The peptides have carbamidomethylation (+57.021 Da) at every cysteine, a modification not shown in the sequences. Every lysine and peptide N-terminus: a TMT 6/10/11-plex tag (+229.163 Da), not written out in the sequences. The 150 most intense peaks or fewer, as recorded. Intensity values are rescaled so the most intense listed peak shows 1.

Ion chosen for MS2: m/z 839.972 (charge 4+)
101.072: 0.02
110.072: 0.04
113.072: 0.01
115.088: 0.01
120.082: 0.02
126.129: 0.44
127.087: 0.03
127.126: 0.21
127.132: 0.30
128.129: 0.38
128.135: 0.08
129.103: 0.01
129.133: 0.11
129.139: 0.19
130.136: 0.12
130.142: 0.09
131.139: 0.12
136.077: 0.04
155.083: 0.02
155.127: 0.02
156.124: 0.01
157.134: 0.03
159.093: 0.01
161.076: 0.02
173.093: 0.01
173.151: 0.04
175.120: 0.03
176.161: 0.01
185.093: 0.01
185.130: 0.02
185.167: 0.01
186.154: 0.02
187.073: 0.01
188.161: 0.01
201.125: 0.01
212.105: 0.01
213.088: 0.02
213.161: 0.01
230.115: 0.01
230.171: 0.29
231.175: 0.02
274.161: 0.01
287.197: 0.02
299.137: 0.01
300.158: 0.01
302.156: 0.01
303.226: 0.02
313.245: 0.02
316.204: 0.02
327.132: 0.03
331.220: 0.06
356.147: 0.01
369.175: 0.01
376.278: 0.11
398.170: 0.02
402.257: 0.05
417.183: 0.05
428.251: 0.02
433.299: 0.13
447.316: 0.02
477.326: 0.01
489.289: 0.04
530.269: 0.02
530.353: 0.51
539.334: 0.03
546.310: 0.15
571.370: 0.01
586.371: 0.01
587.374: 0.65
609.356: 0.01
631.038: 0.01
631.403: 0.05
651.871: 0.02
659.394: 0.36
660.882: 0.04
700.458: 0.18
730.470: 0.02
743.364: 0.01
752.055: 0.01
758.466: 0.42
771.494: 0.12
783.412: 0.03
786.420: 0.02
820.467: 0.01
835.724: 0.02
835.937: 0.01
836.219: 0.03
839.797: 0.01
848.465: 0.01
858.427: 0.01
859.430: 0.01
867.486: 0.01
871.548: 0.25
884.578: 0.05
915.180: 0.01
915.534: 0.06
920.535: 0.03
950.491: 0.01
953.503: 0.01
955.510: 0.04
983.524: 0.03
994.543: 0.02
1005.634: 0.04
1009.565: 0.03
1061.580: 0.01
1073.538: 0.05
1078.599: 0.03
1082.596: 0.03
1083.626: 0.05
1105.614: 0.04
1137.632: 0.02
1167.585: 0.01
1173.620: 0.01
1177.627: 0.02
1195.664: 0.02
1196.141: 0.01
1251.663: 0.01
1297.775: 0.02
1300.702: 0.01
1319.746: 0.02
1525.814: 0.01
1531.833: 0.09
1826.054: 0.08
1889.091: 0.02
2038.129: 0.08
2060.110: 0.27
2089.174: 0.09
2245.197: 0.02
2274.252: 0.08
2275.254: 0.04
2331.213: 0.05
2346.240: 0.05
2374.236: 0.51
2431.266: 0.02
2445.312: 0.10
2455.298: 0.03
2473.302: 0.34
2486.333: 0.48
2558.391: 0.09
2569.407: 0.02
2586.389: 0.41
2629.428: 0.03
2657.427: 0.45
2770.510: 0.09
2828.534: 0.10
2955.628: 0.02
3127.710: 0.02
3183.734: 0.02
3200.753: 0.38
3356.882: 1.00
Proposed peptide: TASGIVIPDNAAEKPDQGEVLAIGPGK plus a sodium ion in place of a proton (+21.982 Da), site not determined, probability 0.90
Organism: Cupriavidus necator
Fragment annotation: 101.07 [immonium Q]; 126.13 [reporter]; 127.09 [int GP-CO]; 127.13 [reporter]; 127.13 [reporter]; 128.13 [reporter]; 128.14 [reporter]; 129.13 [reporter]; 129.14 [reporter]; 130.14 [reporter]; 130.14 [reporter]; 131.14 [reporter]; 155.08 [int GP]; 157.13 [int LA-CO]; 185.09 [int PD-CO]; 185.13 [int LA]; 185.17 [int IV-CO]; 187.07 [int GE]; 212.11 [int GPG]; 213.09 [int PD]; 213.16 [int IV]; 230.17 [cleaved tag]; 231.18 [cleaved tag iso1]; 303.23 [a1]; 327.13 [int PDN]; 331.22 [b1]; 376.28 [y1]; 398.17 [int PDNA]; 402.26 [b2]; 433.30 [y2]; 489.29 [b3]; 530.35 [y3]; 546.31 [b4]; 587.37 [y4]; 631.40 [a5]; 659.39 [b5]; 700.46 [y5]; 730.47 [a6]; 758.47 [b6]; 771.49 [y6]; 835.72 [parent-NH3++++]; 871.55 [b7]; 884.58 [y7]; 1009.57 [y15++]; 1083.63 [b9]; 1137.63 [y18++]; 1297.78 [y11]; 1531.83 [y13]; 1826.05 [b14]; 1889.09 [y14]; 2060.11 [b16]; 2089.17 [y16]; 2245.20 [b18]; 2274.25 [y18]; 2275.25 [y18 iso1]; 2346.24 [a19]; 2374.24 [b19]; 2445.31 [a20]; 2455.30 [b20-H2O]; 2473.30 [b20]; 2486.33 [y20]; 2558.39 [a21]; 2586.39 [b21]; 2629.43 [a22]; 2657.43 [b22]; 2770.51 [b23]; 2955.63 [y25]; 3356.88 [parent]

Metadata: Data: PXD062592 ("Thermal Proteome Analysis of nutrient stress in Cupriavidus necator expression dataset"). Derived from Cupriavidus necator H16. Recorded for this sample: strain: H16; material: cells. The digesting enzyme was trypsin. The mass spectrometer was Q Exactive. Charge deconvolution was applied to those fragments whose charge was readable.